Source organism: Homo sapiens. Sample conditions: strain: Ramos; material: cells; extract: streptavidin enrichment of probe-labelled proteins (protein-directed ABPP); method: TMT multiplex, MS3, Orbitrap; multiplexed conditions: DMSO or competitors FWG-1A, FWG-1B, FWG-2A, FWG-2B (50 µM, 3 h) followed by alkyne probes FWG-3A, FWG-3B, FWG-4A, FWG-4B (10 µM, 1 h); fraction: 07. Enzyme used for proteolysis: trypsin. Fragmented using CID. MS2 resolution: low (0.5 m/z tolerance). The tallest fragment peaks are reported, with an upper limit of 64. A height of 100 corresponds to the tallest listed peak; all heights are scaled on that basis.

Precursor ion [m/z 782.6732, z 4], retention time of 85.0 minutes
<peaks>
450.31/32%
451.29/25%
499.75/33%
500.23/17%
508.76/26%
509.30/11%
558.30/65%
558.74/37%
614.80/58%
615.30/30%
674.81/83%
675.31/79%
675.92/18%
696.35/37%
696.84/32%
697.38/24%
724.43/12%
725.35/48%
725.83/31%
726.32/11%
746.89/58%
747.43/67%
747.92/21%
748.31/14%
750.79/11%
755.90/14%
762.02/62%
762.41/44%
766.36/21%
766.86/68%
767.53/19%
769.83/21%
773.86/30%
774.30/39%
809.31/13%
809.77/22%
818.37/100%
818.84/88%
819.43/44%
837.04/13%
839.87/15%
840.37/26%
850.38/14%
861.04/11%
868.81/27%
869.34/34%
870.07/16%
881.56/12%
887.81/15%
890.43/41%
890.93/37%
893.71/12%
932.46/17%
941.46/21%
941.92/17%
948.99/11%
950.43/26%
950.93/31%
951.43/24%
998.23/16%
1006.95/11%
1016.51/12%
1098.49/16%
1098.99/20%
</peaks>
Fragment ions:
- 746.89: b11++
- 818.37: y12++
- 839.87: b13++
- 869.34: y13++
- 890.43: b14++
- 950.93: y14++
- 1006.95: y15++
- 1016.51: b7
Best candidate: [+304.2071]-APTIETVVLYTGETPSEQDQGK[+304.2071]R (confidence 90%)
Modifications: a TMTpro tag on the N-terminus and a TMTpro tag on K22 | Share of listed intensity explained: 15% | Bond coverage: 7 of 22 | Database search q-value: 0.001 | Precursor neutral mass: 3126.664 Da | Residues whose order the peaks leave open: A1-V7, G12-E13, P15-R23